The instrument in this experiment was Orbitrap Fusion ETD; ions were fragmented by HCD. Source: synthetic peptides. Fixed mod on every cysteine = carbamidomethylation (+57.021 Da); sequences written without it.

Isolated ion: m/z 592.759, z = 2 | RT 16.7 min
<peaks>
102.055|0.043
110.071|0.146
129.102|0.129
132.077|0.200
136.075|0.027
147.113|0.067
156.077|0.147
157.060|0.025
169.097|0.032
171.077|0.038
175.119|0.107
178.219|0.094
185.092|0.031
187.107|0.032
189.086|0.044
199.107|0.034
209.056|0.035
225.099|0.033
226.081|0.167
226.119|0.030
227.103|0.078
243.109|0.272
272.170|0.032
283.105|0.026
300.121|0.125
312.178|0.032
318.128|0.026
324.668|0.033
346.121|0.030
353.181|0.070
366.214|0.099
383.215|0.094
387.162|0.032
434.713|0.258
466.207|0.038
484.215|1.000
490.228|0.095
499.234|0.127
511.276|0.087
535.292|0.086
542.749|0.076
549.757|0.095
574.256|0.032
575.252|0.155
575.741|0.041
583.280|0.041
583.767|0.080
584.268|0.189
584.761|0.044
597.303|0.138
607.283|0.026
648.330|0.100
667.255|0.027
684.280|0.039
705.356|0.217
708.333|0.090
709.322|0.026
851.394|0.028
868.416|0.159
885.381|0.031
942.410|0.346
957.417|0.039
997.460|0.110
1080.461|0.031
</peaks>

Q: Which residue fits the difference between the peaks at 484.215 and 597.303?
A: The gap equals 113.088 and corresponds to leucine or isoleucine (L/I), which has a residue mass of 113.084.

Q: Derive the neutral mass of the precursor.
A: Neutral mass = 2 × (m/z − 1.00728) = 1183.503 Da.

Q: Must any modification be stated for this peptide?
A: Nope.

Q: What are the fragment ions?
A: 156.077 is y1 +H, 387.162 is y4 +GSS, 484.215 is y5 +P, 597.303 is y6 +L, 885.381 is y8 +CQ, 243.109 is b2 +NQ, 942.410 is b9, 466.207 is y5-H2O, 708.333 is y7-NH3, 225.099 is b2-H2O, 226.081 is b2-NH3, 283.105 is b3-NH3, 684.280 is b6-NH3, 346.121 is internal QGC, 499.234 is internal CQLP, 110.071 is imm(H)

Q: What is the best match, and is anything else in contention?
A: NQGCQLPGSSH
Confidence: 0.99

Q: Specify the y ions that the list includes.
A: y1, y4, y5, y6 and y8.

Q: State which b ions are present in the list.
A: b2 and b9.

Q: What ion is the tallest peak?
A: m/z 484.215 is labelled y5, which refers to the last 5 residues (PGSSH), charge 1+.